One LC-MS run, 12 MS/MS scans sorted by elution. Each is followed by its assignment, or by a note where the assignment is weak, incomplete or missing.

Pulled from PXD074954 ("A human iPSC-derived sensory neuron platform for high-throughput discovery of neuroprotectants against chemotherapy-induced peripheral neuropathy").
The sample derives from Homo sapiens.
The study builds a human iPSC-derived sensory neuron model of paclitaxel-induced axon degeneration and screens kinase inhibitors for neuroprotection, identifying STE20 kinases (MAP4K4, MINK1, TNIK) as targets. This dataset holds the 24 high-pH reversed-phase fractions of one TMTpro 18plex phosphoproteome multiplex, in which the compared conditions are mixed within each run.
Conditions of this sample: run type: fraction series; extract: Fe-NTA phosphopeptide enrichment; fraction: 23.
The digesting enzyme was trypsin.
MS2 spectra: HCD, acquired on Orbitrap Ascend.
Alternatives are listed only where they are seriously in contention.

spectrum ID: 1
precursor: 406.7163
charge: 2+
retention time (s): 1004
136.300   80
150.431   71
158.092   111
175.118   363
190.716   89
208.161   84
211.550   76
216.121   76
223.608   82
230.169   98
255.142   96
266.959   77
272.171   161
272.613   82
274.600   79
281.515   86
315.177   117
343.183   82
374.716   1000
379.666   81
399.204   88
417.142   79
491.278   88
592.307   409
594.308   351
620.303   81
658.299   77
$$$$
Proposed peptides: unassigned

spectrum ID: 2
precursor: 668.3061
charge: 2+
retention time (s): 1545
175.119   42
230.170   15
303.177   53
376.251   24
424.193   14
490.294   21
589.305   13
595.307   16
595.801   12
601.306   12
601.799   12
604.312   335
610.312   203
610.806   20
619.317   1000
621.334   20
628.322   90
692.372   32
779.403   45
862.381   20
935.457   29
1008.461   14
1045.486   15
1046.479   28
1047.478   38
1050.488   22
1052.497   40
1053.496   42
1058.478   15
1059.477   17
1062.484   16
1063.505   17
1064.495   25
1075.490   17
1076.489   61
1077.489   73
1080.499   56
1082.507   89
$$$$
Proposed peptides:
1. (tmtpro)-ANMASSS(ph)QR	60%
2. (tmtpro)-ANMASS(ph)SQR	35%
Interpreted peaks, taking the likeliest candidate: {"precursor-H3PO4++": 619.317, "b3-NH3": 604.312, "y2": 303.177, "b5": 779.403, "y1": 175.119, "b4": 692.372, "b7-H3PO4": 935.457, "b1": 376.251, "b2": 490.294, "y8-H3PO4": 862.381, "b3": 621.334, "b8-H3PO4": 1063.505}

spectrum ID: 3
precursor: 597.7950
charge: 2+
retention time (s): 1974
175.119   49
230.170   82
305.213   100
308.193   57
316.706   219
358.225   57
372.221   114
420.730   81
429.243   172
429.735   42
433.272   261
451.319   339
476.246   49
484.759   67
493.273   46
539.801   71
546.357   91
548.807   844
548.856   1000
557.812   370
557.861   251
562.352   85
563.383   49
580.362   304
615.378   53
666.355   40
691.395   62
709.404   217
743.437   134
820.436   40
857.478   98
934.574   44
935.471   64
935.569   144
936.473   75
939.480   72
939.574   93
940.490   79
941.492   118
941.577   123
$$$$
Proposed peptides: no reliable match

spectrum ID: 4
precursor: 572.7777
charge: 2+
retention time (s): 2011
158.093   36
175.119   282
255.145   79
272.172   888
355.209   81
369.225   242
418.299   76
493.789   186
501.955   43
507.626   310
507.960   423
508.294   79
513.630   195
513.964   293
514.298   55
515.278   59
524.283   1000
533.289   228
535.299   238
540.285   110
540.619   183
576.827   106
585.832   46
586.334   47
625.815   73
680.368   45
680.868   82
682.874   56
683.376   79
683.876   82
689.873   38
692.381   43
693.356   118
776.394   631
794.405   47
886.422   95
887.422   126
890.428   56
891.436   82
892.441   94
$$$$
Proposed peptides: none found

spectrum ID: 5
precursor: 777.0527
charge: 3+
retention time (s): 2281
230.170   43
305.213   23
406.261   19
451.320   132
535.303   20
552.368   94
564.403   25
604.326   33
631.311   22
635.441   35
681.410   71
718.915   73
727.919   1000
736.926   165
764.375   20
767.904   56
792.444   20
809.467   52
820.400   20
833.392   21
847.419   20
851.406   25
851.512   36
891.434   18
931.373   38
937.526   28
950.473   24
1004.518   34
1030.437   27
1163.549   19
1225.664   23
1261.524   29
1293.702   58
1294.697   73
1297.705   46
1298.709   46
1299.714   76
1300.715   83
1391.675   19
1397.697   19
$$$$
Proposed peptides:
1. (tmtpro)-STDS(ph)SSVSGSLQQETK(tmtpro)	40%
2. (tmtpro)-STDSS(ph)SVSGSLQQETK(tmtpro)	25%
3. (tmtpro)-ST(ph)DSSSVSGSLQQETK(tmtpro)	10%
4. (tmtpro)-STDSSS(ph)VSGSLQQETK(tmtpro)	10%
Interpreted peaks, taking the likeliest candidate: {"y1": 451.320, "y2": 552.368, "y3": 681.410, "y4": 809.467, "b6-H2O": 931.373, "b10-H2O": 1261.524, "y5": 937.526, "b7-H2O": 1030.437, "b6-H3PO4": 851.406, "b7-H3PO4": 950.473, "intact tag": 305.213, "b5-H3PO4": 764.375, "y4-NH3": 792.444}

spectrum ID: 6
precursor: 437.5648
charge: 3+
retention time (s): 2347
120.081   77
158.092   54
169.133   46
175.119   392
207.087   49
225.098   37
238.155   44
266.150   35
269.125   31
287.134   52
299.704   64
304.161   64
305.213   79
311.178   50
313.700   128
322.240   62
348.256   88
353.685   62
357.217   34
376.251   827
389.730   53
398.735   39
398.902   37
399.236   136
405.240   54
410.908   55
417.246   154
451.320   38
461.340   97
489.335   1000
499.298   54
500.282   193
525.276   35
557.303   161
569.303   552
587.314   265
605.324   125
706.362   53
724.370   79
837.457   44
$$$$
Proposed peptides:
1. (tmtpro)-ALHST(ph)LER	98%
Elemental formula: C47[13C]7H93N14[15N]2O19P; Mass error: +0.7 ppm; Bond coverage: 7 of 7; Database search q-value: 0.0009
Interpreted peaks: {"b2": 489.335, "b1": 376.251, "y1": 175.119, "y5-H3PO4": 587.314, "y4-H3PO4": 500.282, "y3": 417.246, "y3-H2O": 399.236, "b3++": 313.700, "a2": 461.340, "a1": 348.256, "y6-H3PO4": 724.370, "intact tag": 305.213, "y2": 304.161, "y1-NH3": 158.092, "y2-NH3": 287.134, "internal-HS-H2O": 207.087, "y7-H3PO4": 837.457, "b5-H3PO4++": 398.735, "internal-HS": 225.098, "b4++": 357.217}

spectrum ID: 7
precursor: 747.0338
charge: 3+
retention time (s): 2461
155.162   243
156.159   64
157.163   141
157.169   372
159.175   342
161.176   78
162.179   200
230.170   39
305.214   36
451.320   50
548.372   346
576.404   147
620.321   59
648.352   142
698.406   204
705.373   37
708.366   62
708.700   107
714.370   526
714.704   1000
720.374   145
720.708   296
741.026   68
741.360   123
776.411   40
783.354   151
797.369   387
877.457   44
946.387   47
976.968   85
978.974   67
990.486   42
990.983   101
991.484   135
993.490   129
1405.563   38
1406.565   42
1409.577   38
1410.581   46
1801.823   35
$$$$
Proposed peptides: unknown

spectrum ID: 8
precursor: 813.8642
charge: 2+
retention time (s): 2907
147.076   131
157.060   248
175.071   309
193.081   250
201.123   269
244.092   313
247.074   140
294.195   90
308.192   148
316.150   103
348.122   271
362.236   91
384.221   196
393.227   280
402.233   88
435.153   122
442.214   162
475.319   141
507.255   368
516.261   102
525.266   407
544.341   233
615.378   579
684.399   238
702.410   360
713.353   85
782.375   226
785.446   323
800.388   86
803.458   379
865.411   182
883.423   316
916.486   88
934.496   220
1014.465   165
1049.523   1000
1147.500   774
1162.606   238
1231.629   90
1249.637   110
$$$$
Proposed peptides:
1. (tmtpro)-GLS(ph)ASTMDLSSSS	99%
Elemental formula: C56[13C]7H109N14[15N]2O29PS; Mass error: -2.6 ppm; Bond coverage: 6 of 12; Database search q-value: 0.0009
Interpreted peaks: {"b8-H3PO4": 1049.523, "b8": 1147.500, "b4-H3PO4": 615.378, "b6-H3PO4": 803.458, "b5-H3PO4": 702.410, "b6-H2O": 883.423, "y2-H2O": 175.071, "internal-TMD": 348.122, "internal-LS": 201.123, "y2": 193.081, "b9-H3PO4": 1162.606, "b3-H3PO4": 544.341, "b5-H2O": 782.375, "b7-H3PO4": 934.496, "b7-H2O": 1014.465, "b2": 475.319, "internal-MD": 247.074, "internal-STMD": 435.153, "b10-H3PO4": 1249.637, "internal-DLS": 316.150, "b1": 362.236, "b5": 800.388, "b4": 713.353}

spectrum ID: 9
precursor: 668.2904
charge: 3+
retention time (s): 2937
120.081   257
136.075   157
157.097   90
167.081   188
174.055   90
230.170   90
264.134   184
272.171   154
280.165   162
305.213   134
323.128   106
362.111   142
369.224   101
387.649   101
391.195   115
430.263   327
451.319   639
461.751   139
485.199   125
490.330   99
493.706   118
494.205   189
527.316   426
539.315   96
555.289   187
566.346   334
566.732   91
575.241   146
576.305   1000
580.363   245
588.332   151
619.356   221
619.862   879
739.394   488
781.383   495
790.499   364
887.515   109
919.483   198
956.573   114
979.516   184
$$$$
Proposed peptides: no confident match

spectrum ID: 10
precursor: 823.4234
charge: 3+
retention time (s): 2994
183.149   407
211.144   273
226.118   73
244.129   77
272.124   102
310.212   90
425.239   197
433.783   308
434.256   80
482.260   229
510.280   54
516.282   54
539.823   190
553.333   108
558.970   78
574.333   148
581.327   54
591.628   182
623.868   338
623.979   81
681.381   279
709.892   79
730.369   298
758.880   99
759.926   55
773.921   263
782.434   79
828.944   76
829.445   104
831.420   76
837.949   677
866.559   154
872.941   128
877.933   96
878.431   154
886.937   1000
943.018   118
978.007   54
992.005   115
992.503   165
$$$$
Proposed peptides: no reliable match

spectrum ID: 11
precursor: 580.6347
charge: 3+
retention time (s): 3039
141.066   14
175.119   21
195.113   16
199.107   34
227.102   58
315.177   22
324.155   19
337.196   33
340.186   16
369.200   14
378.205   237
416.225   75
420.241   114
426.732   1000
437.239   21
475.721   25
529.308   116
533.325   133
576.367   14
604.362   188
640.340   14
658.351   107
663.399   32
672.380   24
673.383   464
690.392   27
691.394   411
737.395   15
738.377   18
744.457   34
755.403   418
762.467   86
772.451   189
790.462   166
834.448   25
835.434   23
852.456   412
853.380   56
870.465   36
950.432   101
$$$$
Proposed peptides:
1. (tmtpro)-DLASVPPELTAS(ph)R	80%
2. (tmtpro)-DLASVPPELT(ph)ASR	20%
Interpreted peaks, taking the likeliest candidate: {"y8-H3PO4++": 426.732, "b4-H2O": 673.383, "y7-H3PO4": 755.403, "y8-H3PO4": 852.456, "b4": 691.394, "y7-H3PO4++": 378.205, "b5-H2O": 772.451, "b3": 604.362, "b5": 790.462, "b2": 533.325, "y5-H3PO4": 529.308, "b1": 420.241, "y6-H3PO4": 658.351, "y8": 950.432, "a5": 762.467, "y4-H3PO4": 416.225, "internal-PE": 227.102, "y7": 853.380, "internal-PE-CO": 199.107, "a4": 663.399, "y8++": 475.721, "y3-H3PO4": 315.177, "y1": 175.119, "internal-PPEL": 437.239, "internal-PPE": 324.155, "internal-PEL": 340.186, "internal-PP": 195.113, "a3": 576.367}

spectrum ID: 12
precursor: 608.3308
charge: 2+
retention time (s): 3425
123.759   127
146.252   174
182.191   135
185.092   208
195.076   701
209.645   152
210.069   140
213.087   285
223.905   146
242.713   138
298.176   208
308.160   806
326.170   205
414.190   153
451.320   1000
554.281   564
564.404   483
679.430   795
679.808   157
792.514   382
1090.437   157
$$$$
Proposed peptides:
1. (ac)-S(ph)TLLDIK(tmtpro)	75%
2. (ac)-ST(ph)LLDIK(tmtpro)	20%
Interpreted peaks, taking the likeliest candidate: {"y1": 451.320, "y3": 679.430, "b5-H3PO4": 554.281, "y2": 564.404, "y4": 792.514, "b2-H3PO4": 213.087, "b3-H3PO4": 326.170}